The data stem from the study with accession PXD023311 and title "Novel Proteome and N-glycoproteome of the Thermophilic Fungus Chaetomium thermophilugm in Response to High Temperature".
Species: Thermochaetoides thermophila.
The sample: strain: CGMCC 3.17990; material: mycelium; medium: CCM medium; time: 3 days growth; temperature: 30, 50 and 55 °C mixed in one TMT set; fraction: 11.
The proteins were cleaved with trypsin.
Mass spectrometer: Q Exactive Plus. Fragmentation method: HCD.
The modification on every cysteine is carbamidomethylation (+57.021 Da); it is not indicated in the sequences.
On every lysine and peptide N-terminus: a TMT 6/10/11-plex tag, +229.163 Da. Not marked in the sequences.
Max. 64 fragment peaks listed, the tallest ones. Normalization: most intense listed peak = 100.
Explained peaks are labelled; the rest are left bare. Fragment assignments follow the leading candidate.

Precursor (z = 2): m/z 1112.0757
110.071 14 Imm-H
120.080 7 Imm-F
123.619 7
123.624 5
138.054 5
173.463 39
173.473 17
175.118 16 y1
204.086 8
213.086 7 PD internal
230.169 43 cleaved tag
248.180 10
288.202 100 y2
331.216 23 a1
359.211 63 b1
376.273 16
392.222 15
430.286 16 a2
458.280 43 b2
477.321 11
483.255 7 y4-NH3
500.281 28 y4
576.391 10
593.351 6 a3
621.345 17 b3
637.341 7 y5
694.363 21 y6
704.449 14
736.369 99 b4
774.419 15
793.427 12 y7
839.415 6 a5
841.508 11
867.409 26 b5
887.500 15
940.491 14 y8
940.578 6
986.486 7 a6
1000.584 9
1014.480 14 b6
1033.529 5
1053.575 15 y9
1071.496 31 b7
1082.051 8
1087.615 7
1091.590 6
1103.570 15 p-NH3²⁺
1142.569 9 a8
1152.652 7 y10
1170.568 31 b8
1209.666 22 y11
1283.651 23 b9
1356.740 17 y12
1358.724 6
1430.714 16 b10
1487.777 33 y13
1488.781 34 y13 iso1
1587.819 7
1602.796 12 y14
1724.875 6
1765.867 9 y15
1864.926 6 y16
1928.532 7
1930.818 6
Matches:
1. EVYDMFGVLFVGHPDLR (confidence 0.99)
Modified residues: only the fixed ones
Molecular formula: C101[13C]4H156N23[15N]O27S
Share of listed intensity explained: 76%
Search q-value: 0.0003
Precursor neutral mass: 2222.137 Da
Order not shown by the fragments: P14-D15